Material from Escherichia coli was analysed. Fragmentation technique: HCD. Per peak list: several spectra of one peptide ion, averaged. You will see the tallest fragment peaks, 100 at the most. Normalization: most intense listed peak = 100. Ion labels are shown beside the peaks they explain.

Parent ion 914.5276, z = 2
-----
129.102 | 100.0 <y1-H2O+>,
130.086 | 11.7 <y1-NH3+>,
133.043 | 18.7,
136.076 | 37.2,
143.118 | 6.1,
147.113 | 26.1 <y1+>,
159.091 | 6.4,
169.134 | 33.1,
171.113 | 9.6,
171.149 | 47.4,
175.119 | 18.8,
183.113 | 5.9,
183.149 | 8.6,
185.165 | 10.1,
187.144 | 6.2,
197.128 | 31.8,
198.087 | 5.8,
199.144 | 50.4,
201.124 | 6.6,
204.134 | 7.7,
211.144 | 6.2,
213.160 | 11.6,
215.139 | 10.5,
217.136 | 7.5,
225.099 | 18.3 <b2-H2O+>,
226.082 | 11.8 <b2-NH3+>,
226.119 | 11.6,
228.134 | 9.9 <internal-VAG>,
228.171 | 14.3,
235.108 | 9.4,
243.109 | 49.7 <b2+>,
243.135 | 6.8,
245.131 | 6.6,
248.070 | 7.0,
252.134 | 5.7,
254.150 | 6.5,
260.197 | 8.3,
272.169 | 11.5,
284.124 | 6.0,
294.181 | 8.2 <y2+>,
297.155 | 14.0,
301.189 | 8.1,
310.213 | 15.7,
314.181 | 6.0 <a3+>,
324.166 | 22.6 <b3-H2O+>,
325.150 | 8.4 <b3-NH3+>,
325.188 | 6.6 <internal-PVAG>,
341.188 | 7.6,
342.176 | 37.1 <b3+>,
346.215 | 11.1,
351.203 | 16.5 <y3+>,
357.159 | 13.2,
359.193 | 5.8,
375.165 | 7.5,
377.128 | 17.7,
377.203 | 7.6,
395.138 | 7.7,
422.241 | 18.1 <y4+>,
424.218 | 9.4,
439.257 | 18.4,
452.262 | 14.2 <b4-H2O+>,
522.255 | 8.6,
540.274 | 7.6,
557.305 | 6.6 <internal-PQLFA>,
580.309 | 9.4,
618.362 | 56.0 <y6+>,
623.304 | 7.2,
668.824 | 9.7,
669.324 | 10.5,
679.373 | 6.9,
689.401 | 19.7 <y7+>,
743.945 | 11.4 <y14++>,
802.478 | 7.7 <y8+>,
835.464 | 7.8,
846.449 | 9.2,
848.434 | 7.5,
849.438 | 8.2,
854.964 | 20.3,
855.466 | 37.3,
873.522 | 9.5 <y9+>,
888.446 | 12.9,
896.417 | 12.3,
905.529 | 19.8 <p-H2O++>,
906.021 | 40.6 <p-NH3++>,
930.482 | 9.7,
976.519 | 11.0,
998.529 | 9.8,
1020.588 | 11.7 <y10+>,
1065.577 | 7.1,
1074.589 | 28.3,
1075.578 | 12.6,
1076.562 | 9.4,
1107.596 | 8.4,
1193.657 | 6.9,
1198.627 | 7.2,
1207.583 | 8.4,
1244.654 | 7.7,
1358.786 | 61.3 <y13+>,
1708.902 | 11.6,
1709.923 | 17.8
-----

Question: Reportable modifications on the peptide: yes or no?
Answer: No modification to report.

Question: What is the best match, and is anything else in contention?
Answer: QNVKPQLFALAPVAGFK, probability 99%

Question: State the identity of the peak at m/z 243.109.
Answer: m/z 243.109 is b2+: the first 2 residues (QN), charge 1+.

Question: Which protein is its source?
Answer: N-acetylmuramoyl-L-alanine amidase AmiC (amiC, P63883), residues 119 to 135.

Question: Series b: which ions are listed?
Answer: b2 and b3.